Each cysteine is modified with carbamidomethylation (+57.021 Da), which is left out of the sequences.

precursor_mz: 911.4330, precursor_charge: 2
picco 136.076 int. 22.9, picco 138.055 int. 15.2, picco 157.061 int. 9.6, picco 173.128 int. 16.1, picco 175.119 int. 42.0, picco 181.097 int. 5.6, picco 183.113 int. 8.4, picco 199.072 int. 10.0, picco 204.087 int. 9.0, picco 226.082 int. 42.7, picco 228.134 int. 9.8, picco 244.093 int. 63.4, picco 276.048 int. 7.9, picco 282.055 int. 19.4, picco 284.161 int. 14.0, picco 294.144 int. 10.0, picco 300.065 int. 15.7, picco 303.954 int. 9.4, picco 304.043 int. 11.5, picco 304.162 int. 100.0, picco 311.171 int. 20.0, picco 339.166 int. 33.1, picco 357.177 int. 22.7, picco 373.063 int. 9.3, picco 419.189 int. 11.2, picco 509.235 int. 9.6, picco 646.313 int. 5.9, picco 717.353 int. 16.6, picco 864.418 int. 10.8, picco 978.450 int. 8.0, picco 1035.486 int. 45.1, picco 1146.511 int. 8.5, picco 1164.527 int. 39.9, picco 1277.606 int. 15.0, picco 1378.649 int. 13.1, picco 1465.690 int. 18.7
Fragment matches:
mz,ion
175.119,y1
226.082,b2-H2O
228.134,internal NL
244.093,b2
304.162,y2
339.166,b3-H2O
357.177,b3
419.189,y3
509.235,y9-H2O++
646.313,y5
717.353,y6
864.418,y7
1035.486,y9
1146.511,y10-H2O
1164.527,y10
1277.606,y11
1378.649,y12
1465.690,y13
Top hit: ENLSTIEGNFANIDER
P(correct): 99%
Not ruled out: none
Calculated monoisotopic mass: 1820.8541 Da; Precursor error: -1.4 ppm; Explained intensity: 70%; Bond coverage: 12 of 15; Organism: Equus caballus

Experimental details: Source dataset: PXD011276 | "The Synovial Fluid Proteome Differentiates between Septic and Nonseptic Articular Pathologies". Material from Equus caballus was analysed. Experimental condition: material: synovial fluid; health: healthy; collection: post mortem, abattoir; extract: ProteoMiner low-abundance protein enrichment, on-bead tryptic digest. Digest: trypsin. The instrument in this experiment was Q Exactive.